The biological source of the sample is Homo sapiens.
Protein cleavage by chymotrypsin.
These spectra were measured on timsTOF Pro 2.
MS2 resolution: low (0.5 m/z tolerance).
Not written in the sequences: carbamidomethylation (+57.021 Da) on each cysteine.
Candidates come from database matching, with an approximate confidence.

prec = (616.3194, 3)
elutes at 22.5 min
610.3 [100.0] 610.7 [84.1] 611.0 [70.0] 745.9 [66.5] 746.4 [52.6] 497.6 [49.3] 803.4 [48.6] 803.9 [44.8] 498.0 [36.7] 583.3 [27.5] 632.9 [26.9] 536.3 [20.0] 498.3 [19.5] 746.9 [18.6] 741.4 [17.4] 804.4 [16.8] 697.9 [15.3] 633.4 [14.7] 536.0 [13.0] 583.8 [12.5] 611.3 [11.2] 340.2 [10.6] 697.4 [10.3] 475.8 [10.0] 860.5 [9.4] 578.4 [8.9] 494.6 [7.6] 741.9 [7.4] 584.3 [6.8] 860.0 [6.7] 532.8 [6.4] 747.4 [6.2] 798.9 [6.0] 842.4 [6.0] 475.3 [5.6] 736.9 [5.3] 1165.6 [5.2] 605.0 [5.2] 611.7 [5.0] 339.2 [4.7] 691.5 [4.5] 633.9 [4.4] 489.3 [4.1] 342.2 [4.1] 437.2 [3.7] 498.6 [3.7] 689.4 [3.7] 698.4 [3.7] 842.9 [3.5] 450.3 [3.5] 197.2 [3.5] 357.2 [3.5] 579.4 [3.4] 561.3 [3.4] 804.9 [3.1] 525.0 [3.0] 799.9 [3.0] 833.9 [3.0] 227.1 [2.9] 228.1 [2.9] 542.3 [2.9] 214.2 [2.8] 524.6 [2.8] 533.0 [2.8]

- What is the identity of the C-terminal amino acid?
  Phenylalanine, written F.

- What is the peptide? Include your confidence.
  {"QIDPEVTDEEIKKRF": "99%"}

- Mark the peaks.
  m/z 214.2: a2+
m/z 339.2: b3-H2O+
m/z 340.2: b3-NH3+
m/z 357.2: b3+
m/z 437.2: b4-NH3+
m/z 450.3: y3+
m/z 475.3: y7++
m/z 497.6: y12+++
m/z 532.8: y8++
m/z 536.3: y13+++
m/z 578.4: y4+
m/z 579.4: y4+ isotope
m/z 583.3: b5+ or y9++
m/z 610.3: prec-H2O+++
m/z 632.9: y10++
m/z 691.5: y5+
m/z 697.4: y11++
m/z 745.9: y12++
m/z 803.4: y13++
m/z 860.0: y14++
m/z 1165.6: y9+

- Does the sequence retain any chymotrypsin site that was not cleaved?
  It has none.